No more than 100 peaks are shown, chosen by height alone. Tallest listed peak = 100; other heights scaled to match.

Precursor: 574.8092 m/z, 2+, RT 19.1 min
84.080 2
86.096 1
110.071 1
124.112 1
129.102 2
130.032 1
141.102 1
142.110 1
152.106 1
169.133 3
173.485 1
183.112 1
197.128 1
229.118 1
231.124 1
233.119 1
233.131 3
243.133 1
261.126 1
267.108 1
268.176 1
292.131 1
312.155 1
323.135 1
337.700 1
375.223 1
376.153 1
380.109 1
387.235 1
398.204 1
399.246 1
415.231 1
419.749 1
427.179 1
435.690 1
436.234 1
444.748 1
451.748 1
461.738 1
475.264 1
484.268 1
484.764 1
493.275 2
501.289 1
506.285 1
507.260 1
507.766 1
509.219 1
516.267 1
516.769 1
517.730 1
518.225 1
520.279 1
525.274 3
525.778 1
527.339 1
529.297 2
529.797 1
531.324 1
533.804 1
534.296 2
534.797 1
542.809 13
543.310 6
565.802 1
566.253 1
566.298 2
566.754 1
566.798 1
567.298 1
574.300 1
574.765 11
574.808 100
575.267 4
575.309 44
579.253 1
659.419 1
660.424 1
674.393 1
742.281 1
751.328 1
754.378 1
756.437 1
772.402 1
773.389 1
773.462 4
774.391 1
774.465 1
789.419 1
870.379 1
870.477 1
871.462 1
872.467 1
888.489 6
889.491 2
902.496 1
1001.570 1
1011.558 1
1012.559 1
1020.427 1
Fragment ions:
m/z 375.223: y3
m/z 531.324: y4
m/z 659.419: y5
m/z 773.462: y6
m/z 387.235: y6++
m/z 888.489: y7
m/z 444.748: y7++
m/z 1001.570: y8
m/z 501.289: y8++
m/z 261.126: b2
m/z 376.153: b3
m/z 451.748: b7++
m/z 516.267: b8++
m/z 229.118: y2-H2O
m/z 756.437: y6-NH3
m/z 870.477: y7-H2O
m/z 871.462: y7-NH3
m/z 436.234: y7-NH3++
m/z 197.128: b2-CH4SO
m/z 312.155: b3-CH4SO
m/z 507.260: b8-H2O++
m/z 233.131: a2
m/z 542.809: precursor-CH4SO++
m/z 565.802: precursor-H2O++
m/z 566.298: precursor-NH3++
m/z 574.808: precursor++
m/z 399.246: internal NKR
m/z 527.339: internal NKRK
m/z 84.080: immonium K-NH3
m/z 86.096: immonium L/I
m/z 516.769: b8++ isotope
m/z 543.310: precursor-CH4SO++ isotope
m/z 566.798: precursor-NH3++ isotope
m/z 567.298: precursor-NH3++ 2nd isotope
m/z 575.309: precursor++ isotope
m/z 660.424: y5 isotope
m/z 774.465: y6 isotope
m/z 872.467: y7-NH3 isotope
m/z 889.491: y7 isotope
Top candidate: M(+15.99)LDNKRKEV
Confidence: firm
Could also be: none in contention
Elemental formula: C47H85N15O16S
Theoretical neutral mass: 1147.6019 Da
Source protein: Signal transducer and activator of transcription 1-alpha/beta (STAT1, P42224)
Measured neutral mass: 1147.604 Da
Residues the ladder does not order: none

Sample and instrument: The analysed material came from Homo sapiens. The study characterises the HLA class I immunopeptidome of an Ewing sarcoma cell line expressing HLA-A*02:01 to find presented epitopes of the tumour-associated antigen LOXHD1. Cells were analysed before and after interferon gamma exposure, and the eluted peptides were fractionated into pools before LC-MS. Conditions of this sample: run type: fraction series; strain: SK-N-MC expressing HLA-A*02:01; material: cells; health: Ewing sarcoma; treatment: interferon gamma; dose: 100 IU/mL; time: 24 h; extract: HLA class I peptides (bb7.2 immunoprecipitation); fraction: 10. The peptides were analyzed without enzymatic digestion. MS2 spectra: HCD, acquired on Orbitrap Fusion.